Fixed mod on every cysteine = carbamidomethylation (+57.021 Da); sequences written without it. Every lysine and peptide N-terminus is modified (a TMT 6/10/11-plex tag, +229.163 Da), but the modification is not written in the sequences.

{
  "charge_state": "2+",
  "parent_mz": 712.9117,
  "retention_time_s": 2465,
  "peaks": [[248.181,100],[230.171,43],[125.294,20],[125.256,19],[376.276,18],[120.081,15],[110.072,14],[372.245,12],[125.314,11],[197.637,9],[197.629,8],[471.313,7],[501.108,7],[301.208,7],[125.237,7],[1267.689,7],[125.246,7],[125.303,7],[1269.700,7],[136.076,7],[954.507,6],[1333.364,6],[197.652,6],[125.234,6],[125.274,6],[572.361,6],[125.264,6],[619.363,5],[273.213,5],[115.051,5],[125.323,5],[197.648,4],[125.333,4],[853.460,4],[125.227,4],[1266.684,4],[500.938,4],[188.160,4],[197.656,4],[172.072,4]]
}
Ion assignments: y1 +K 376.276, y3 +NE 619.363, y5 +SF 853.460, y6 +T 954.507, b1 +A 301.208, b2 +A 372.245, b3 +V 471.313, b4 +T 572.361, a1 273.213, imm F 120.081, whole tag 230.171
Hits:
- AAVTSFNEK: 99%
Chemical formula: C58[13C]8H107N13[15N]2O19
Calculated monoisotopic mass: 1423.8077 Da
Bonds covered: 6 of 8
Protein match: Kininogen (Fragments) (P83856)
Position in protein: 94-102
Organism: Gadus morhua

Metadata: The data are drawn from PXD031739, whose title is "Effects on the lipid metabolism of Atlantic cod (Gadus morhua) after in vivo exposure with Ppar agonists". Material from Gadus morhua was analysed. The sample: material: liver. The proteins had been digested by trypsin. Fragmentation by HCD; spectra measured on Q Exactive.